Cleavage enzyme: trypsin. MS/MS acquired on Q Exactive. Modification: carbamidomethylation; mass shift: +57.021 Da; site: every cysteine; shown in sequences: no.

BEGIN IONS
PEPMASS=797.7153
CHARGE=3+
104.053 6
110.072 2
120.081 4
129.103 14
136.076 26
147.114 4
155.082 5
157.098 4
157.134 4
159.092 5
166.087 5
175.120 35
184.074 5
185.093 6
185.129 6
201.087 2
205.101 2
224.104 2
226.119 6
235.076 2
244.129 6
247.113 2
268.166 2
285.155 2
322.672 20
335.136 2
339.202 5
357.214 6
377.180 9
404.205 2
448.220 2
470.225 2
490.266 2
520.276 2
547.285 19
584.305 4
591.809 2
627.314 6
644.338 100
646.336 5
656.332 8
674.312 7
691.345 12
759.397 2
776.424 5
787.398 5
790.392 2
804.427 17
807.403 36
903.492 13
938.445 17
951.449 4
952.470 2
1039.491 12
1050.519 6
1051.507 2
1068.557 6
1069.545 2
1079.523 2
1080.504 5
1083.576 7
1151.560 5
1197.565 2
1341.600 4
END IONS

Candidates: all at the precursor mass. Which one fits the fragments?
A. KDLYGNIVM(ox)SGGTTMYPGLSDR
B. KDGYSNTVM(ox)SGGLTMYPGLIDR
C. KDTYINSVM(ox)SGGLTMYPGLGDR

Answer: A
The b and y ion matches total 21 for A, 3 for B and 3 for C.

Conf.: 0.99
Labelled peaks: [(644.338, "y6"), (807.403, "y7"), (175.120, "y1"), (136.076, "Y immonium"), (322.672, "y6^2"), (547.285, "y5"), (804.427, "b7"), (938.445, "y8"), (903.492, "b8"), (1039.491, "y9"), (691.345, "b6"), (377.180, "y3"), (674.312, "b6-17"), (627.314, "y6-17"), (1050.519, "b9"), (104.053, "M immonium"), (357.214, "b3"), (244.129, "b2"), (226.119, "b2-18"), (339.202, "b3-18"), (787.398, "b7-17"), (155.082, "internal PG"), (1341.600, "y13"), (951.449, "b18^2"), (520.276, "b4"), (404.205, "y7^2"), (470.225, "internal PGLSD"), (1051.507, "b20^2"), (490.266, "y4"), (285.155, "internal GNI"), (448.220, "internal LYGN"), (268.166, "internal PGL"), (1197.565, "y11"), (247.113, "internal VM(ox)"), (235.076, "internal M(ox)S"), (335.136, "internal YGN")]